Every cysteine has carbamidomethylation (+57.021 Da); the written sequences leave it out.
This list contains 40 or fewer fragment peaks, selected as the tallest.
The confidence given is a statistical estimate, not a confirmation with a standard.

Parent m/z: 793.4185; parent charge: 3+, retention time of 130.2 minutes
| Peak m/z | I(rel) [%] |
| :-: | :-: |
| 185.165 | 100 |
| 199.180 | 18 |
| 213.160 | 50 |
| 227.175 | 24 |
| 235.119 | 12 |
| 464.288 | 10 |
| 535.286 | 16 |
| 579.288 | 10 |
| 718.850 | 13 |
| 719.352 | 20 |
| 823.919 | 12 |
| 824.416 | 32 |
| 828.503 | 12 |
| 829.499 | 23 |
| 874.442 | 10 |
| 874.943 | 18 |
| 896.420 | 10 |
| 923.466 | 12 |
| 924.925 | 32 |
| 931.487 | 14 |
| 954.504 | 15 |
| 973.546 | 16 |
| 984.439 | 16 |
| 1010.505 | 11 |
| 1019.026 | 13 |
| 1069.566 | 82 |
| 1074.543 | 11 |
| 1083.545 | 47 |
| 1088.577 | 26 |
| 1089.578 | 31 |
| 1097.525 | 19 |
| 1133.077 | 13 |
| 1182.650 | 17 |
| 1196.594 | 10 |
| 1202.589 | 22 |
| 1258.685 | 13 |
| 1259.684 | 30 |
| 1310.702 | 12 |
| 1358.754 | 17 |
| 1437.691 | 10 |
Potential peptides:
  IVEEFIEAHQIPEELHFAVK [99%]
Molecular formula: C111H168N26O32
Calculated monoisotopic mass: 2377.2318 Da
Mass error: +0.8 ppm
Cleavages seen: 8 of 19
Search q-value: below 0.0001
Protein: Polyribonucleotide nucleotidyltransferase (pnp, O66593)
Location: 273-292
Taxon: Aquifex aeolicus
Fragment matches: 185.17 a2; 1069.57 y9; 213.16 b2; 1083.55 y18²⁺; 1182.65 y10; 535.29 y9²⁺; 954.50 y16²⁺; 1133.08 y19²⁺; 1019.03 y17²⁺; 1310.70 y11; 1010.51 y17-NH3²⁺; 1074.54 y18-H2O²⁺; 1196.59 b10; 464.29 y4

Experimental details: Sample organism: Aquifex aeolicus. Experimental condition: strain: VF5; material: cells; medium: SME mineral medium with thiosulfate under H2/CO2; time: late exponential phase; extract: total protein extract (5% SDS), S-Trap digestion. Protease for the digest: trypsin. The fragmentation method was HCD, and the measurements were made on Q Exactive.